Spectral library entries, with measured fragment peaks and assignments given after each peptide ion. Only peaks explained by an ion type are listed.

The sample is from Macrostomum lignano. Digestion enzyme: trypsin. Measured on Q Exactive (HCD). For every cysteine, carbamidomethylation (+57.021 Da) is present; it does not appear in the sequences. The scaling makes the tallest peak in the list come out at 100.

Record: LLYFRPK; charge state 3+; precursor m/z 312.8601
112.087	3	R-NH3 immonium
120.081	16	F immonium
129.102	7	y1-H2O
130.086	2	y1-NH3
136.076	100	Y immonium
147.113	3	y1
199.181	13	a2
226.155	3	y2-H2O
244.166	10	y2
249.160	16	internal-LY-CO
254.161	2	internal-RP
274.172	1	y4^2
277.155	1	internal-LY
283.144	7	internal-YF-CO
304.177	13	internal-FR
311.141	1	internal-YF
347.190	2	y5-NH3^2
355.703	3	y5^2
383.241	3	y3-NH3
400.267	10	y3
467.240	6	internal-YFR
529.325	2	y4-H2O
530.308	4	y4-NH3
547.336	43	y4
693.372	3	y5-NH3
710.400	19	y5
Estimated confidence: 99%

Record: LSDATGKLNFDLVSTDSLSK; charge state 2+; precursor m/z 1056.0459
120.081	21	F immonium
129.102	100	y1-H2O
130.087	20	y1-NH3
147.113	32	y1
173.129	22	a2
201.123	29	b2
216.134	14	y2-H2O
234.145	74	y2
274.103	11	internal-SDA
287.171	30	internal-TGK
298.139	22	b3-H2O
316.150	25	b3
347.229	17	y3
434.261	41	y4
470.224	12	b5-H2O
549.287	12	y5
650.336	20	y6
673.351	11	b7
737.368	46	y7
768.422	16	b8-H2O
786.433	14	b8
836.434	11	y8
949.516	11	y9
Estimated confidence: 99%

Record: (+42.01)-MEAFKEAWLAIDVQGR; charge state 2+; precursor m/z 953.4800
101.072	13	Q immonium
102.055	19	E immonium
104.053	6	M immonium
120.081	40	F immonium
146.064	8	a1
158.093	6	y1-NH3
159.092	16	W immonium
173.092	5	internal-EA-CO
174.059	31	b1
175.119	28	y1
185.128	5	internal-LA
200.140	5	internal-VQ-CO
201.087	12	internal-EA
201.123	10	internal-ID-CO
228.135	9	internal-VQ
229.118	5	internal-ID
232.141	8	y2
240.134	9	internal-KE-H2O
258.145	5	internal-KE
276.171	24	internal-FK
303.101	99	b2
329.181	6	internal-KEA
360.199	10	y3
374.138	100	b3
405.213	5	internal-FKE
459.268	49	y4
476.251	7	internal-EAFK
521.207	12	b4
574.295	17	y5
687.380	13	y6
693.382	10	y12^2
758.417	38	y7
760.334	8	b6-H2O
778.343	19	b6
849.381	8	b7
871.501	35	y8
1057.581	40	y9
1128.617	46	y10
1239.651	5	y11-H2O
1257.660	46	y11
1385.755	21	y12
1532.826	8	y13
Estimated confidence: 99%